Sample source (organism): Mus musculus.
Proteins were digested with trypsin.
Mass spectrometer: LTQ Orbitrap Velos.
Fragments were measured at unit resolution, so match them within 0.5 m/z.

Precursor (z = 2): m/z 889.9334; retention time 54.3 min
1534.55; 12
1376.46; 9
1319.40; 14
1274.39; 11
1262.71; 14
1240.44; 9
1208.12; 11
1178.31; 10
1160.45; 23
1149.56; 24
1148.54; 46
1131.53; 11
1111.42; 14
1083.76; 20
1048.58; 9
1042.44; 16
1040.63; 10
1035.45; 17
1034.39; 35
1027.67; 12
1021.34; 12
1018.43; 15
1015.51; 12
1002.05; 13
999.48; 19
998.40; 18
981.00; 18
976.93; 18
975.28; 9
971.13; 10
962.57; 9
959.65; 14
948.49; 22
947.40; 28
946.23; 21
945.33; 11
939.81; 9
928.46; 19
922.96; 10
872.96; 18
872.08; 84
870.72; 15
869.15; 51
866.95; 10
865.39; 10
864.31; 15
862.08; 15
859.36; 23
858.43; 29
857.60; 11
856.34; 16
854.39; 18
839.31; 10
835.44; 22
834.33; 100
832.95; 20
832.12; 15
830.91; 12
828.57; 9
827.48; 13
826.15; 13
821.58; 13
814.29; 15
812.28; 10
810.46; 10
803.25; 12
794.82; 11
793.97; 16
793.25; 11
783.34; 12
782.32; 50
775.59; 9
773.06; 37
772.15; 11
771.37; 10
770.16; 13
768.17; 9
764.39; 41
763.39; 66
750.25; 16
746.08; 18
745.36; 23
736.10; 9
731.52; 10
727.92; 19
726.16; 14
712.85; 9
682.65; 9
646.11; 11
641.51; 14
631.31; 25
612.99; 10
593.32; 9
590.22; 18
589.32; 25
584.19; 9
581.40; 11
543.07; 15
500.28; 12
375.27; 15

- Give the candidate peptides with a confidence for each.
  SSLDDLNSLAC(pam)TIEAR
Probability correct: 99%

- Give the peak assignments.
  y3 or a4: 375.27
b5-H2O: 500.28
y5: 589.32
b6: 631.31
b7: 745.36
y6: 763.39
y6 isotope: 764.39
b8-H2O: 814.29
y7: 834.33
y7 isotope: 835.44
b9: 945.33
y8: 947.40
b10-NH3: 999.48
y9: 1034.39
y9 isotope: 1035.45
y10-NH3: 1131.53
y10: 1148.54
y10 isotope: 1149.56

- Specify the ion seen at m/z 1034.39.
  Peak at m/z 1034.39, assigned y9: the last 9 residues (SLACTIEAR), charge 1+.

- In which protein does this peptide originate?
  LINE-1 type transposase domain-containing protein 1 (L1td1, Q587J6), residues 566 to 581.

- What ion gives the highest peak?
  What appears at m/z 834.33 is y7, namely the last 7 residues (ACTIEAR), charge 1+.